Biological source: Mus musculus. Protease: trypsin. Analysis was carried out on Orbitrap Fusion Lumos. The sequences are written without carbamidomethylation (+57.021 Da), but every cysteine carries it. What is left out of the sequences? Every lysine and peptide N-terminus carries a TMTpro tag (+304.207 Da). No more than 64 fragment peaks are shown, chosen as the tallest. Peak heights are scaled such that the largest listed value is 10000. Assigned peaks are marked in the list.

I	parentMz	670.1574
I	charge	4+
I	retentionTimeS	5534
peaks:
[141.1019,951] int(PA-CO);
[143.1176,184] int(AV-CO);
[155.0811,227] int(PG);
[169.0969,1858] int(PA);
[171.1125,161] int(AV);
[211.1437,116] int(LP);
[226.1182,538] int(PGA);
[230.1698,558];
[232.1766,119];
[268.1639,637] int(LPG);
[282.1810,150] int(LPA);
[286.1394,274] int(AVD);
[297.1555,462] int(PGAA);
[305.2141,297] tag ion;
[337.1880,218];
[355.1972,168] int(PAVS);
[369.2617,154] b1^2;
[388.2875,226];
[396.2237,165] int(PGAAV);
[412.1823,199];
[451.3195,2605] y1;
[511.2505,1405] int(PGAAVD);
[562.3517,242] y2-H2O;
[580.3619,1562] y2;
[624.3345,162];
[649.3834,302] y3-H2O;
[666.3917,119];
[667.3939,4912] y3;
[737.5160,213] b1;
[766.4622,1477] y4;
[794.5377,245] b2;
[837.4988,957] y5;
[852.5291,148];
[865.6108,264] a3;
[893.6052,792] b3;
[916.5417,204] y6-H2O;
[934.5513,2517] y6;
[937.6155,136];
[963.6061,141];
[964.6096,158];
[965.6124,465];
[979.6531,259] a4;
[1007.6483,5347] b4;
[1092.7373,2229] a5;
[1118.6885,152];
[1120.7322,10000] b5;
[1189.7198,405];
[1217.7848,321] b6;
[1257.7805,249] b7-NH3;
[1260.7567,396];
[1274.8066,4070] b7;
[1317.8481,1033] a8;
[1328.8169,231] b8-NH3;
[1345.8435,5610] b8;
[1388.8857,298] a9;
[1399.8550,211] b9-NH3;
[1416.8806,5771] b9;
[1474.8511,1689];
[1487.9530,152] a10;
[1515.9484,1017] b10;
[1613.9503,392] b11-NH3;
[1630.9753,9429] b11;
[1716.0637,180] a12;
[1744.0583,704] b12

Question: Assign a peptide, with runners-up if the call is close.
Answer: KGVNLPGAAVDLPAVSEK
Estimated confidence: confident

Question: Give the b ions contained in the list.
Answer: b1, b2, b3, b4, b5, b6, b7, b8, b9, b10, b11 and b12.

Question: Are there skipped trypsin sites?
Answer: The enzyme failed to cut after K1, giving a count of 1.

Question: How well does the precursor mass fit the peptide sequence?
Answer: The theoretical value, m/z 670.1572, yields a relative error of +0.3 ppm.

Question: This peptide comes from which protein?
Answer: Pyruvate kinase PKM (Pkm, P52480), residues 207 to 224.